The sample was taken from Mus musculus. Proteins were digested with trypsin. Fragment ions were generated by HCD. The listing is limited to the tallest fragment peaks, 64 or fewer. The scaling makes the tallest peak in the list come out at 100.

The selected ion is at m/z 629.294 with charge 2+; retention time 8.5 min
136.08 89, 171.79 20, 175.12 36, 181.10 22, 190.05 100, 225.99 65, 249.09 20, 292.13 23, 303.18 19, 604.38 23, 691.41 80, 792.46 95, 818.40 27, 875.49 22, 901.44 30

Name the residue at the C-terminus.
Arginine, written R.

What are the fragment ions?
y1	175.12
b1	190.05
M(+15.99)T internal	249.09
y5	604.38
y6	691.41
y7	792.46
y8-CH4SO	875.49

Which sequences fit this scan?
1) (+42.01)-M(+15.99)EM(+15.99)TSTSLKR, 0.99

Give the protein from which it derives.
Pseudouridylate synthase 7 homolog (Pus7, Q91VU7), residues 1 to 10.

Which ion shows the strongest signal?
Peak m/z 190.05 -> b1: the first residue (M), charge 1+.

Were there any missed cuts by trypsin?
The sequence shows 1: after K9.

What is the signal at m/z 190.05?
The m/z 190.05 peak is b1, meaning the first residue (M), charge 1+.